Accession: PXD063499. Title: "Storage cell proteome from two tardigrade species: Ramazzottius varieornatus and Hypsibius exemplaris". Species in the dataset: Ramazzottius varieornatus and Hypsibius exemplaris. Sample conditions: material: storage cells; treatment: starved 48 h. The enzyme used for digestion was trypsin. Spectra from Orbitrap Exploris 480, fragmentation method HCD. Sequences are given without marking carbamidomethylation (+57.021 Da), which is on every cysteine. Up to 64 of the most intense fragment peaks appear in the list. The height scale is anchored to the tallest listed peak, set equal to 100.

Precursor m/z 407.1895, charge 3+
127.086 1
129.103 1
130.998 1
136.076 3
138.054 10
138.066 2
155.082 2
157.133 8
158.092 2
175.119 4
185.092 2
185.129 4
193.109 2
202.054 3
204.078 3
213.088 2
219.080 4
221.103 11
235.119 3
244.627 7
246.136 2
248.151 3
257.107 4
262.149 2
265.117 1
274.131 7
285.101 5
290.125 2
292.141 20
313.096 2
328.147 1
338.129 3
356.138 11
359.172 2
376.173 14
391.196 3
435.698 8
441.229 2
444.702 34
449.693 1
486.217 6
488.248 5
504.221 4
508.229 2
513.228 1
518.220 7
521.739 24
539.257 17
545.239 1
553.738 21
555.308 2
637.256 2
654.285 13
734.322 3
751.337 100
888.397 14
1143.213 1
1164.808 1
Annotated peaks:
175.119	y1
262.149	y2
539.257	y4
654.285	y5
751.337	y6
376.173	y6(2+)
888.397	y7
444.702	y7(2+)
518.220	y8(2+)
553.738	y9(2+)
185.129	b2
158.092	y1-NH3
637.256	y5-NH3
435.698	y7-H2O(2+)
486.217	y8-CH4SO(2+)
521.739	y9-CH4SO(2+)
157.133	a2
185.092	PD-CO internal
213.088	PD internal
219.080	AM[+15.9949] internal
235.119	HP internal
257.107	M[+15.9949]H-CO internal
285.101	M[+15.9949]H internal
356.138	AM[+15.9949]H internal
136.076	immonium Y
Best candidate: IAM[+15.9949]HPDYNSR
Estimated probability: 99%
Other possibilities: -
Mods: oxidation on M3
Monoisotopic mass: 1218.5452 Da
Intensity explained: 73%
Backbone bonds with an ion: 8 of 9
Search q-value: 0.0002
From protein: Peptidase S1 domain-containing protein (RvY_15264-1, A0A1D1VXQ6)
Location: 127-136